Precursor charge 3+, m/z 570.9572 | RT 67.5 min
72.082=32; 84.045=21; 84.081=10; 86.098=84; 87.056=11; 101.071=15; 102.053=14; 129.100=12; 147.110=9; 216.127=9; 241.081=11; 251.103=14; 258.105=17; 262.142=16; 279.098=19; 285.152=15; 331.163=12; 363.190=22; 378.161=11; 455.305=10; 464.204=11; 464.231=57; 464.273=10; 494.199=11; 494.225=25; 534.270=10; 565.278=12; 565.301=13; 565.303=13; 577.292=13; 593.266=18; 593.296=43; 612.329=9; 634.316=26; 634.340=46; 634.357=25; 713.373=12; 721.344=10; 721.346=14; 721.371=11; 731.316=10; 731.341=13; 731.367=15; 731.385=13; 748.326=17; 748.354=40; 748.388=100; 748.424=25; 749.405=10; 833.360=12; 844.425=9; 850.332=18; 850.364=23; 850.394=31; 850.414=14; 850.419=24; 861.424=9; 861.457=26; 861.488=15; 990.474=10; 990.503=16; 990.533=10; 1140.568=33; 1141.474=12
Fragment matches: y1 147.110 | y2 262.142 | y3 363.190 | y4 464.231 | y6 634.340 | y7 748.388 | y8 861.457 | y9 990.503 | y13++ 748.354 | b2 216.127 | b3 331.163 | b4 494.225 | b5 593.296 | b6 721.346 | b7 850.394 | y1-H2O 129.100 | y7-NH3 731.367 | y8-NH3 844.425 | b7-NH3 833.360 | a5 565.301 | precursor-NH3+++ 565.278 | internal DY-CO 251.103 | internal QE 258.105 | internal DY 279.098 | internal LNG 285.152 | internal DYV 378.161 | immonium V 72.082 | immonium E-H2O 84.045 | immonium K-NH3 84.081 | immonium L/I 86.098 | immonium N 87.056 | immonium Q 101.071 | immonium E 102.053
Peptide candidates: {"SKDYVQELNGLTTDK": 0.99}
Theoretical neutral mass: 1709.8472 Da
Bonds covered: 12 of 14
Species: Limosilactobacillus reuteri

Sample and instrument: The study characterizes membrane vesicles shed by Lactobacillus species and compares the protein content of purified vesicles with that of the producing cell pellets. Vesicles and pellets were harvested at 60 h from anaerobic MRS cultures in biological triplicate and analysed by shotgun proteomics. Sample details: organism: Lactobacillus reuteri; strain: ATCC 23272; material: cell pellet; time: 60 h growth; medium: MRS broth, anaerobic. Enzymatic digestion was performed using trypsin. Spectra were acquired on TripleTOF 5600.